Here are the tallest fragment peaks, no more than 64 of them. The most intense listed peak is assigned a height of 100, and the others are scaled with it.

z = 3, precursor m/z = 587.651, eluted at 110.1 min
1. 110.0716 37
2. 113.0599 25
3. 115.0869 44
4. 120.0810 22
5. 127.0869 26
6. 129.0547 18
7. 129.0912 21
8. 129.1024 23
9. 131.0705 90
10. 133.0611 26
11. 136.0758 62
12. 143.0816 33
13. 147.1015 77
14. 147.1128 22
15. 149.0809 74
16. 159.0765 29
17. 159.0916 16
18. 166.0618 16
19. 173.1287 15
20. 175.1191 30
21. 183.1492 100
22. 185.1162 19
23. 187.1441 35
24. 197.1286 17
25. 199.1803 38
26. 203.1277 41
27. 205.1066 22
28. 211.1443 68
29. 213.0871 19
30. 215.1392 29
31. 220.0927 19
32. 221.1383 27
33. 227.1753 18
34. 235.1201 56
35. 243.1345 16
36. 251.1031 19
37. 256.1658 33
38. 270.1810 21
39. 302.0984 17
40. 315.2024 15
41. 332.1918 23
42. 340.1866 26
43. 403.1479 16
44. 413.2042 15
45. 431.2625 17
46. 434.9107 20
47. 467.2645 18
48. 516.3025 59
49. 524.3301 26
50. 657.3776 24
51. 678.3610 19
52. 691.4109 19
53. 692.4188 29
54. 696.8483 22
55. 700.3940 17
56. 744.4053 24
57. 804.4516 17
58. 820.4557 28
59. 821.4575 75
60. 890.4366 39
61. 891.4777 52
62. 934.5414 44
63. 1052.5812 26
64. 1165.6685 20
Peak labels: a2 at 115.0869 | F immonium at 120.0810 | y1-H2O at 129.1024 | b2 at 143.0816 | y1 at 147.1128 | W immonium at 159.0916 | b3 at 256.1658 | y3 at 315.2024 | y5 at 657.3776 | y12 2+ at 696.8483 | y6 at 804.4516 | y7 at 891.4777
Peptide call: AAILTGEDVSFWRPAK
P(correct): 90%
Modified residues: none
Elemental formula: C81H125N21O23
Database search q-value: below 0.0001
From protein: Uncharacterized protein (CHLRE_10g458600v5, A0A2K3DBQ1)
Precursor neutral mass: 1759.931 Da
Likely interfering peptide: AAPLEFIVNAK [z=2] - y3 at 332.1918 | y4 at 431.2625 | y6 at 691.4109 | y7 at 820.4557

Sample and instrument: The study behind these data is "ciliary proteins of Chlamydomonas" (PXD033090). Sample source (organism): Chlamydomonas reinhardtii. Sample conditions: strain: 21gr (CC-1690, mt+); genotype: wild type; material: cilia. Peptides were generated by digestion with trypsin. Acquisition details: instrument Q Exactive HF, fragmentation HCD.